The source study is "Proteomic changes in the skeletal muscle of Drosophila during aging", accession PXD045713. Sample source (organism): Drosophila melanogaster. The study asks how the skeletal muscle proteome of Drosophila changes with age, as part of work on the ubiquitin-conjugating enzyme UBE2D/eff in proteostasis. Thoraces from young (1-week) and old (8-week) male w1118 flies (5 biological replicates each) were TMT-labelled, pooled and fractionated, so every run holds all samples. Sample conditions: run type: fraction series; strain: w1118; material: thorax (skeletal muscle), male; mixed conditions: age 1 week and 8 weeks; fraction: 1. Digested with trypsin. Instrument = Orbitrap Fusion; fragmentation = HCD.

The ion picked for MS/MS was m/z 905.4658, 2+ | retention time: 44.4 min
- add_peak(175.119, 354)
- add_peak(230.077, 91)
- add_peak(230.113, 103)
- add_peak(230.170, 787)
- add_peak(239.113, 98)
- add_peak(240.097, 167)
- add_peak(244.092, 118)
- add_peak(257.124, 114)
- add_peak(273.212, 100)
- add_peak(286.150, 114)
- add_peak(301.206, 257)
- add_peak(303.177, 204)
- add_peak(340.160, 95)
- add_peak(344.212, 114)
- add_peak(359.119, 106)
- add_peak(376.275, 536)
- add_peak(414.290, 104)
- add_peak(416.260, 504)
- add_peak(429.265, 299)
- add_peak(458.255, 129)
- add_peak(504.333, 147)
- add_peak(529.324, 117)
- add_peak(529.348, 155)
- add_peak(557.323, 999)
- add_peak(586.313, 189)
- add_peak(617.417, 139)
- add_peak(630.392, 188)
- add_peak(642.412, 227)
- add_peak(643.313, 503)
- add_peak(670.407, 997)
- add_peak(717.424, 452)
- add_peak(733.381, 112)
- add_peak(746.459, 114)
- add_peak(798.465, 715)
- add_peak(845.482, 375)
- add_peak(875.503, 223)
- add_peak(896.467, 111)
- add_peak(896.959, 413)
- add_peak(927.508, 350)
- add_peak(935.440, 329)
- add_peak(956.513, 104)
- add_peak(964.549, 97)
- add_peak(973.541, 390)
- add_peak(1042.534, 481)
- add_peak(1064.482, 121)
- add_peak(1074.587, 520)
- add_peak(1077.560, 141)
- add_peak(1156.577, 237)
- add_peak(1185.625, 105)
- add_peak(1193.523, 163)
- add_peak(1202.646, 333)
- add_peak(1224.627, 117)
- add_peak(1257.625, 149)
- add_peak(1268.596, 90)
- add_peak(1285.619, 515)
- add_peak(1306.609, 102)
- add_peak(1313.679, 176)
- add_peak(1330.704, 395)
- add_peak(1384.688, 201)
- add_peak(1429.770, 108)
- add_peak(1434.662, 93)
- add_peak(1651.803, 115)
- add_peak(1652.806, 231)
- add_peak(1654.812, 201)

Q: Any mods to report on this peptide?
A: Yes, report a TMT 6/10/11-plex tag on the N-terminus and a TMT 6/10/11-plex tag on K11.

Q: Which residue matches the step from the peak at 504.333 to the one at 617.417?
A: Gap of 113.084 observed, consistent with residue mass 113.084 for leucine or isoleucine (L/I).

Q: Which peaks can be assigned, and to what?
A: 376.275 = y1; 504.333 = y2; 617.417 = y3; 746.459 = y4; 875.503 = y5; 1077.560 = y7; 1224.627 = y8; 344.212 = b1; 458.255 = b2; 586.313 = b3; 733.381 = b4; 935.440 = b6; 1064.482 = b7; 1193.523 = b8; 1306.609 = b9; 1434.662 = b10; 896.467 = prec-H2O²⁺; 896.959 = prec-NH3²⁺; 230.170 = intact tag

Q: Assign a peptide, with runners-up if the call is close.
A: (+229.16)-NNQFSDEELQK(+229.16)
Reliability: high, 90%

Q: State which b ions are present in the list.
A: b1, b2, b3, b4, b6, b7, b8, b9 and b10.